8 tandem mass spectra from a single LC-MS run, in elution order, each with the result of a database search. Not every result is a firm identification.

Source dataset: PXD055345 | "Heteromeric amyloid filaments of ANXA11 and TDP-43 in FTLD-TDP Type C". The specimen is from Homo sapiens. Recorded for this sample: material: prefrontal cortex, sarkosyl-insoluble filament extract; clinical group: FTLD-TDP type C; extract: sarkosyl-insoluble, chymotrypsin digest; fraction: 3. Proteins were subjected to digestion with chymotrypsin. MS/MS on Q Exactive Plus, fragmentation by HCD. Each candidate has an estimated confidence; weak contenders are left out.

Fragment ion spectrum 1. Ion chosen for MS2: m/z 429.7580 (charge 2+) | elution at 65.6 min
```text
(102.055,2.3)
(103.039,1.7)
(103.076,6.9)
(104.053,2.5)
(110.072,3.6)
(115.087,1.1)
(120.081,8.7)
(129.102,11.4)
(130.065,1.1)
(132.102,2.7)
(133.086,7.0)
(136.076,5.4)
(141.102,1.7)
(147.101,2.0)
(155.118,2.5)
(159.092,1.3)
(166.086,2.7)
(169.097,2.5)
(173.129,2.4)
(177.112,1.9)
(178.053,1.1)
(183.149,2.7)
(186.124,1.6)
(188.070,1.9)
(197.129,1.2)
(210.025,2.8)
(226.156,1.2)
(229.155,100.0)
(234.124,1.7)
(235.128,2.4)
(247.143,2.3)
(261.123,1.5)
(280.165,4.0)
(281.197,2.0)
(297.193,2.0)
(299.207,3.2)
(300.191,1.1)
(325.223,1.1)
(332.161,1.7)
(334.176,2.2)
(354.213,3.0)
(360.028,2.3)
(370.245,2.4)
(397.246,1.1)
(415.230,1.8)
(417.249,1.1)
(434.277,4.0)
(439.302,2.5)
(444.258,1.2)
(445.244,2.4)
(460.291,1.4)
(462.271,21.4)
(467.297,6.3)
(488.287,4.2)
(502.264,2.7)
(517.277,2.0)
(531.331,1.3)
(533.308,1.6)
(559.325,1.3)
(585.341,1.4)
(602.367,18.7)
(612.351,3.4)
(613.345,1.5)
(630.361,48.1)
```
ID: KGLYPAPL
Match confidence: 0.99
Close rivals: none close
Calculated mass: 857.5011 Da; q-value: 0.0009
Fragment ions: 132.102 [y1], 229.155 [y2], 300.191 [y3], 397.246 [y4], 186.124 [b2], 299.207 [b3], 462.271 [b4], 559.325 [b5], 280.165 [b5++], 630.361 [b6], 169.097 [b2-NH3], 281.197 [b3-H2O], 444.258 [b4-H2O], 445.244 [b4-NH3], 612.351 [b6-H2O], 434.277 [a4], 531.331 [a5], 602.367 [a6], 261.123 [int. YP], 332.161 [int. YPA], 334.176 [int. GLY], 136.076 [Imm-Y]

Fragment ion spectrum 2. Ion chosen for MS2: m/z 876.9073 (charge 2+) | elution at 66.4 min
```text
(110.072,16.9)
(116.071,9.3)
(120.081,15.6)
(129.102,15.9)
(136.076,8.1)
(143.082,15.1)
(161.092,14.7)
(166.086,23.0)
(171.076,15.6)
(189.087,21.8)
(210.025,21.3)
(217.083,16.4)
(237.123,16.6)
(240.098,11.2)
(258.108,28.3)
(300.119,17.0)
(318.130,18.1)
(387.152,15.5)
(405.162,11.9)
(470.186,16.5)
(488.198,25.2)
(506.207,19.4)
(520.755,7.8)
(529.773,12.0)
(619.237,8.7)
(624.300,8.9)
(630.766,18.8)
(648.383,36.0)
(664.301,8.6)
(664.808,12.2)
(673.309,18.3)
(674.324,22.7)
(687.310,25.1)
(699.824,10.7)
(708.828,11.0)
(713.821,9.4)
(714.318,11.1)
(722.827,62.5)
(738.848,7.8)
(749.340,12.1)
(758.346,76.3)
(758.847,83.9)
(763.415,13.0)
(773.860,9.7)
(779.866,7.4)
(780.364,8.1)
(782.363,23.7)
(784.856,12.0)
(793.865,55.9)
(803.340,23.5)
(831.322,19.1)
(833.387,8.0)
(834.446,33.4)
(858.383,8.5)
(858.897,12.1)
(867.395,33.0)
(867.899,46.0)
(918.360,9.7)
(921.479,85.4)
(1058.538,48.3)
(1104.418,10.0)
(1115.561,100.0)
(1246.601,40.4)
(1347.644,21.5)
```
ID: STSETMGHSADRLAAAF via the M+1 peak
Match confidence: 0.99
Close rivals: none close
Calculated mass: 1750.7944 Da; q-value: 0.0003
Fragment ions: 166.086 [y1], 237.123 [y2], 648.383 [y6], 763.415 [y7], 834.446 [y8], 921.479 [y9], 1058.538 [y10], 529.773 [y10++], 1115.561 [y11], 1246.601 [y12], 1347.644 [y13], 674.324 [y13++], 738.848 [y14++], 782.363 [y15++], 189.087 [b2], 405.162 [b4], 506.207 [b5], 831.322 [b8], 918.360 [b9], 1104.418 [b11], 630.766 [b12++], 687.310 [b13++], 722.827 [b14++], 758.346 [b15++], 793.865 [b16++], 171.076 [b2-H2O], 258.108 [b3-H2O], 387.152 [b4-H2O], 488.198 [b5-H2O], 619.237 [b6-H2O], 713.821 [b14-H2O++], 714.318 [b14-NH3++], 749.340 [b15-H2O++], 784.856 [b16-H2O++], 161.092 [a2], 803.340 [a8], 867.395 [precursor-H2O++], 867.899 [precursor-NH3++], 143.082 [int. AA], 217.083 [int. SE], 300.119 [int. TSE-H2O], 318.130 [int. TSE], 110.072 [Imm-H], 120.081 [Imm-F], 758.847 [b15++ 13C]

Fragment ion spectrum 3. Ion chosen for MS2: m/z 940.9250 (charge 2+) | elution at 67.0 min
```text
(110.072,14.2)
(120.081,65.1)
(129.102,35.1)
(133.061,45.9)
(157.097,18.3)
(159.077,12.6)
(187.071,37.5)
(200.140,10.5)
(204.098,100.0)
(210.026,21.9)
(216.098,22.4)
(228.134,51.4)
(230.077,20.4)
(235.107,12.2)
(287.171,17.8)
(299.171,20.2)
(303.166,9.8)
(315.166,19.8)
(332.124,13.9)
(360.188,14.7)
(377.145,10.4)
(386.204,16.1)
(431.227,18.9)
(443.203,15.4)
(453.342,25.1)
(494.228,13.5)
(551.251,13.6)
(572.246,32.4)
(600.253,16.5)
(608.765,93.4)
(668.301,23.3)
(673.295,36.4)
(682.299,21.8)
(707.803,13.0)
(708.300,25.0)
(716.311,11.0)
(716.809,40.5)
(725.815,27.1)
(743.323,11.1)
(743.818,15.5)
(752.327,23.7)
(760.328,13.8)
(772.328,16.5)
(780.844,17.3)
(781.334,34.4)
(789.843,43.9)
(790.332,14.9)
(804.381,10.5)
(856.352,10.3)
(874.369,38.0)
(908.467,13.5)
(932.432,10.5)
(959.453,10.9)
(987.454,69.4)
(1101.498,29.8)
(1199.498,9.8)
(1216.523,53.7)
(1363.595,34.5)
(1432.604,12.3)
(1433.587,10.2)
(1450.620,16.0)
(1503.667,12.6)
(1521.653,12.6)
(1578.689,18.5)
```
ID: TGFHETSNINDFSAGVAN
Match confidence: 0.99
Close rivals: none close
Calculated mass: 1879.8337 Da; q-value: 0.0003
Fragment ions: 133.061 [y1], 204.098 [y2], 303.166 [y3], 360.188 [y4], 431.227 [y5], 159.077 [b2], 443.203 [b4], 572.246 [b5], 673.295 [b6], 760.328 [b7], 874.369 [b8], 987.454 [b9], 494.228 [b9++], 1101.498 [b10], 551.251 [b10++], 1216.523 [b11], 608.765 [b11++], 1363.595 [b12], 682.299 [b12++], 1450.620 [b13], 725.815 [b13++], 1521.653 [b14], 1578.689 [b15], 789.843 [b15++], 187.071 [y2-NH3], 856.352 [b8-H2O], 1199.498 [b11-NH3], 600.253 [b11-NH3++], 1432.604 [b13-H2O], 1433.587 [b13-NH3], 716.809 [b13-H2O++], 752.327 [b14-H2O++], 780.844 [b15-H2O++], 781.334 [b15-NH3++], 959.453 [a9], 129.102 [int. GV-CO], 157.097 [int. GV], 200.140 [int. NI-CO], 216.098 [int. SAG], 228.134 [int. NI], 230.077 [int. ND], 235.107 [int. FS], 299.171 [int. AGVA], 315.166 [int. SNI], 377.145 [int. NDF], 110.072 [Imm-H], 120.081 [Imm-F]

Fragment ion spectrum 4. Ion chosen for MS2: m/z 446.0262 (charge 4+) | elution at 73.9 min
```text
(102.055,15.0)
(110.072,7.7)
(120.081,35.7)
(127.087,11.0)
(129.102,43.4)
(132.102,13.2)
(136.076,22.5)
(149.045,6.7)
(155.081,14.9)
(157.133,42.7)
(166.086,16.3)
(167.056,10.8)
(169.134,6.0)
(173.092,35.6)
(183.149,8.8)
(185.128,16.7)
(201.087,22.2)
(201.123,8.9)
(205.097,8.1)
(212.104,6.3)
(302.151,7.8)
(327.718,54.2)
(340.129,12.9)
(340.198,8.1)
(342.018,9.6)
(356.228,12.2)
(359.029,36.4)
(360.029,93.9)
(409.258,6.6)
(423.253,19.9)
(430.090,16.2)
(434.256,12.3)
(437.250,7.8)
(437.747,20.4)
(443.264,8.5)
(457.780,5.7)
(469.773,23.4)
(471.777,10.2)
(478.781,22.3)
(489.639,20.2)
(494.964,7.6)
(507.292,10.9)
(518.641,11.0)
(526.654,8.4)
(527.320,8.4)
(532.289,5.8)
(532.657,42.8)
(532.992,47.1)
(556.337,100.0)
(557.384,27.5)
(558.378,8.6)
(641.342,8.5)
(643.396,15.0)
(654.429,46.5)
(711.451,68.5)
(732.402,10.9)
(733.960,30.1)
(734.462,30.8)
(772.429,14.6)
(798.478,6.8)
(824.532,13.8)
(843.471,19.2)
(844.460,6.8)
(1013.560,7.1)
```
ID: LAESIRTGKLGPGLRVL via the M+1 peak
Match confidence: 0.99
Close rivals: none close
Calculated mass: 1779.0731 Da; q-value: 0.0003
Fragment ions: 132.102 [y1], 654.429 [y6], 327.718 [y6++], 711.451 [y7], 356.228 [y7++], 824.532 [y8], 733.960 [y14++], 489.639 [y14+++], 798.478 [y15++], 532.657 [y15+++], 556.337 [y16+++], 185.128 [b2], 478.781 [b9++], 469.773 [b9-H2O++], 157.133 [a2], 127.087 [int. GP-CO], 155.081 [int. GP], 173.092 [int. AE-CO], 201.087 [int. AE], 201.123 [int. SI], 212.104 [int. GPG], 102.055 [Imm-E], 532.992 [y15+++ 13C], 734.462 [y14++ 13C]

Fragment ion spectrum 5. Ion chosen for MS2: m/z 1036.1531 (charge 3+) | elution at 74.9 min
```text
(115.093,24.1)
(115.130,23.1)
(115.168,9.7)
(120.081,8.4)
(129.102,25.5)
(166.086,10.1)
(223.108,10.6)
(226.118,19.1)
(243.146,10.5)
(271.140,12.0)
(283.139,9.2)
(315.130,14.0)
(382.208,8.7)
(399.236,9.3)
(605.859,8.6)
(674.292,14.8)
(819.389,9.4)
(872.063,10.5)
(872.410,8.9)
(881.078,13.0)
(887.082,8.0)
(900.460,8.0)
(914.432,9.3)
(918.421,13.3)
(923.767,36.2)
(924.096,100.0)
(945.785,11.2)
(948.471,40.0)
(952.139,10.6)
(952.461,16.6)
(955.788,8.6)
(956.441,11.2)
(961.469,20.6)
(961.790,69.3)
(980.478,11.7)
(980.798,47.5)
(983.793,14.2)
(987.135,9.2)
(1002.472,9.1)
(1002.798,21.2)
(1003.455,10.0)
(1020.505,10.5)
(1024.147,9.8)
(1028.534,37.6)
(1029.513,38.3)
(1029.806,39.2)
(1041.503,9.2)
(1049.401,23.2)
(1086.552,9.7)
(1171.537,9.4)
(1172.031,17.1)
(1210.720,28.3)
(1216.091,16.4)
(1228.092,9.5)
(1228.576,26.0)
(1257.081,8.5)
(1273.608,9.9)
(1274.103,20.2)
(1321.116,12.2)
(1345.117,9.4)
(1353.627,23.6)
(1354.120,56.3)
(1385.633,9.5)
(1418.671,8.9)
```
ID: VGNKC(+57.02)DMEDERVISTERGQ(+0.98)HLGEQLGF via the M+1 peak
Match confidence: 0.75
Close rivals: VGNKC(+57.02)DMEDERVISTERGQHLGEQLGF via the M+2 peak (confidence 0.10)
Fragment ions, assuming the first: 166.086 [y1], 223.108 [y2], 900.460 [y8], 1029.513 [y9], 1086.552 [y19++], 1274.103 [y22++], 1354.120 [y23++], 983.793 [y25+++], 1002.798 [y26+++], 271.140 [b3], 399.236 [b4], 674.292 [b6], 1049.401 [b9], 1172.031 [b20++], 1228.576 [b21++], 1257.081 [b22++], 1385.633 [b24++], 1020.505 [y18-NH3++], 1345.117 [y23-H2O++], 382.208 [b4-NH3], 129.102 [a2], 243.146 [a3], 1029.806 [precursor-H2O+++], 315.130 [int. GEQ], 120.081 [Imm-F]

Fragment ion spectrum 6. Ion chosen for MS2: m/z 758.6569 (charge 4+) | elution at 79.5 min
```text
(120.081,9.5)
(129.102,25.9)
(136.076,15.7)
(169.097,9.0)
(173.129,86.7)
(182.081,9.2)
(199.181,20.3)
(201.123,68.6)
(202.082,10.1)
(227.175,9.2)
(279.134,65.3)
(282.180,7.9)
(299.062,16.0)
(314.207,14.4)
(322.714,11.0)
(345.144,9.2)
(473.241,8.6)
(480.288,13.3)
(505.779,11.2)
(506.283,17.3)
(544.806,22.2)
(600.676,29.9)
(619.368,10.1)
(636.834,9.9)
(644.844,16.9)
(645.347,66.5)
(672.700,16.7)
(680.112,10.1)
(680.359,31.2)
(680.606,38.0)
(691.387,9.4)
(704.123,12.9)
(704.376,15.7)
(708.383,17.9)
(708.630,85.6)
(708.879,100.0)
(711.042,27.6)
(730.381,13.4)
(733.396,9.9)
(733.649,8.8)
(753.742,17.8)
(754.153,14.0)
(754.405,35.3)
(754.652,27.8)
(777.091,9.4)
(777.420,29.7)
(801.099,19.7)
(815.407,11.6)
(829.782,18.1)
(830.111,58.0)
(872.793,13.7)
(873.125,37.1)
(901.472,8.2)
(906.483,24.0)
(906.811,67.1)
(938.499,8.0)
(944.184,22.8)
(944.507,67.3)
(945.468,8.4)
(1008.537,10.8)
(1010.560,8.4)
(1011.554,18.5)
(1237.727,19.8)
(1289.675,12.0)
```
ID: TVLTESAAKN(+0.98)TDAVRAAKDEVSESRRLL
Match confidence: 0.70
Close rivals: TVLTESAAKNTDAVRAAKDEVSESRRLL via the M+1 peak (confidence 0.05)
Fragment ions, assuming the first: 322.714 [y5++], 480.288 [y8++], 544.806 [y9++], 600.676 [y16+++], 1008.537 [y18++], 672.700 [y18+++], 711.042 [y19+++], 753.742 [y20+++], 777.420 [y21+++], 801.099 [y22+++], 830.111 [y23+++], 873.125 [y24+++], 906.811 [y25+++], 680.359 [y25++++], 944.507 [y26+++], 708.630 [y26++++], 733.396 [y27++++], 201.123 [b2], 314.207 [b3], 227.175 [y2-H2O], 906.483 [b18-NH3++], 173.129 [a2], 754.153 [precursor-H2O++++], 754.405 [precursor-NH3++++], 680.606 [y25++++ 13C], 708.879 [y26++++ 13C], 733.649 [y27++++ 13C], 754.652 [precursor-NH3++++ 13C]

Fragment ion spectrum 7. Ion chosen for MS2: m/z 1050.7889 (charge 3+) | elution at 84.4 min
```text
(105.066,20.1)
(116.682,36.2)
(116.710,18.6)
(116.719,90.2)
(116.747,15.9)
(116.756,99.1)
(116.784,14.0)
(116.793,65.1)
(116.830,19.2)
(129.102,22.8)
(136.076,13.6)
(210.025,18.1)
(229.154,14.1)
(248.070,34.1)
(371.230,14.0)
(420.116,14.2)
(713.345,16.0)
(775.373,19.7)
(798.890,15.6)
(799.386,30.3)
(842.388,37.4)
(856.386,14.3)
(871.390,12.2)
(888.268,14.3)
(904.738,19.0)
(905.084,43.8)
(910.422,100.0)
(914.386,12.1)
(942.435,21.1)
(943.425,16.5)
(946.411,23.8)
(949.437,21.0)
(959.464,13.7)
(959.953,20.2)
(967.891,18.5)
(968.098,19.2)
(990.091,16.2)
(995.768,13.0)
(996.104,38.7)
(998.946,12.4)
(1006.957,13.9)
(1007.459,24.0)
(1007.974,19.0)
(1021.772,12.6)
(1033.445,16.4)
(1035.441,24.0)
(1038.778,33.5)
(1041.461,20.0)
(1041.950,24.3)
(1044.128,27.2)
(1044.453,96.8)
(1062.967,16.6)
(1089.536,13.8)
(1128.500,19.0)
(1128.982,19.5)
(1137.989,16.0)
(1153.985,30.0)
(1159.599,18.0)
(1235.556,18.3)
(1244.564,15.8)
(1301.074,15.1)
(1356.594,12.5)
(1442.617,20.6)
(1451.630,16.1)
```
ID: SC(+57.02)GDQNTLMEESAEQAQRRDEMLRMY via the M+2 peak
Match confidence: 0.75
Close rivals: SC(+57.02)GDQN(+0.98)TLMEESAEQAQRRDEMLRMY via the M+1 peak (confidence 0.05)
Fragment ions, assuming the first: 713.345 [y5], 842.388 [y6], 798.890 [y12++], 942.435 [y15++], 1006.957 [y16++], 1301.074 [y21++], 248.070 [b2], 420.116 [b4], 1153.985 [b20++], 1062.967 [y17-NH3++], 1128.500 [y18-NH3++], 1235.556 [y20-NH3++], 1356.594 [y22-NH3++], 1442.617 [y24-NH3++], 1044.128 [precursor-H2O+++], 1044.453 [precursor-NH3+++], 136.076 [Imm-Y], 799.386 [y12++ 13C], 1007.459 [y16++ 13C]

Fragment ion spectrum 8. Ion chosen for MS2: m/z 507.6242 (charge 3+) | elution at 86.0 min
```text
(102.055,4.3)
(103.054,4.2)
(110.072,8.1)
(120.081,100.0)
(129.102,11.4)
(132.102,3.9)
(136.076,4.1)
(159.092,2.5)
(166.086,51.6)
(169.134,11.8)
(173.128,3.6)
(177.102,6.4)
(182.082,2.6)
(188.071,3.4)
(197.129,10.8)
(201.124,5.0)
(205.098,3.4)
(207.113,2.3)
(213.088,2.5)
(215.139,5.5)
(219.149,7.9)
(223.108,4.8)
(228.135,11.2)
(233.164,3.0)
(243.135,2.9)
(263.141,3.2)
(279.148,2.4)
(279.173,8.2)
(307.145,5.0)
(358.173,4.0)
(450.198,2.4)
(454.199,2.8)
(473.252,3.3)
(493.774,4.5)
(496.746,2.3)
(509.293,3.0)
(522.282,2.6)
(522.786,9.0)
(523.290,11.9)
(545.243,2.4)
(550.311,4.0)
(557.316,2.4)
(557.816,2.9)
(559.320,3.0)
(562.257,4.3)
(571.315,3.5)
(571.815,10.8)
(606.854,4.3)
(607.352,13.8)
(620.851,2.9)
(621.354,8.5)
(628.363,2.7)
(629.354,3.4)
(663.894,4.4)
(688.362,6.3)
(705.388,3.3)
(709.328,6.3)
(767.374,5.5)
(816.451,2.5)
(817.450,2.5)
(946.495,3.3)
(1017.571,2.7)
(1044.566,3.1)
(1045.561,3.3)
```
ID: RSTTLEKEVPVIF via the M+2 peak
Match confidence: 0.99
Close rivals: none close
Calculated mass: 1517.8453 Da; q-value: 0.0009
Fragment ions: 166.086 [y1], 279.173 [y2], 559.320 [b5], 688.362 [b6], 816.451 [b7], 473.252 [b8++], 1044.566 [b9], 522.786 [b9++], 571.315 [b10++], 620.851 [b11++], 629.354 [y11-H2O++], 169.134 [int. VP-CO], 197.129 [int. VP], 215.139 [int. TL], 243.135 [int. LE], 102.055 [Imm-E], 120.081 [Imm-F], 523.290 [b9++ 13C], 571.815 [b10++ 13C], 621.354 [b11++ 13C], 817.450 [b7 13C], 1045.561 [b9 13C]